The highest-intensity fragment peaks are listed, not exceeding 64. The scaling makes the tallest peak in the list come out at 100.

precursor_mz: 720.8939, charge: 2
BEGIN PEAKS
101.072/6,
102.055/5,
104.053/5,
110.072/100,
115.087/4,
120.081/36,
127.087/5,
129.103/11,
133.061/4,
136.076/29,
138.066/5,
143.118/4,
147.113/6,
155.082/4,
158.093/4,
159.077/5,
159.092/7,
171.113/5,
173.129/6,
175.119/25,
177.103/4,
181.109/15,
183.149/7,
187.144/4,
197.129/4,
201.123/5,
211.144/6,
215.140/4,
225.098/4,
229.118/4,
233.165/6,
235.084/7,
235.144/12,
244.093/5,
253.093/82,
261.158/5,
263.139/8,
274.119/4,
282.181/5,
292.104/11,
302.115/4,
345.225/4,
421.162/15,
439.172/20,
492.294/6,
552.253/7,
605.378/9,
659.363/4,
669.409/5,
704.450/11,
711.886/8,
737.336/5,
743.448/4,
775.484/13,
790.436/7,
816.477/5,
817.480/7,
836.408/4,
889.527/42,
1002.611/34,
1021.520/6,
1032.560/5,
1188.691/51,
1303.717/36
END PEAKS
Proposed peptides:
1) HDWLNAVLFAVR | confident
Bonds covered: 10 of 11
What each peak is: 110.072: imm. H | 253.093: b2 | 1188.691: y10 | 889.527: y8 | 120.081: imm. F | 1303.717: y11 | 1002.611: y9 | 175.119: y1 | 439.172: b3 | 421.162: b3-H2O | 775.484: y7 | 704.450: y6 | 605.378: y5 | 711.886: prec-H2O++ | 235.084: b2-H2O | 552.253: b4 | 159.092: imm. W | 492.294: y4 | 233.165: int(LF-CO) | 737.336: b6 | 261.158: int(LF) | 171.113: int(AV) | 225.098: a2 | 302.115: int(DW) | 143.118: int(AV-CO) | 836.408: b7 | 158.093: y1-NH3 | 345.225: y3 | 274.119: int(DW-CO)

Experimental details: The protease here was trypsin. What were the spectra measured on? Q Exactive.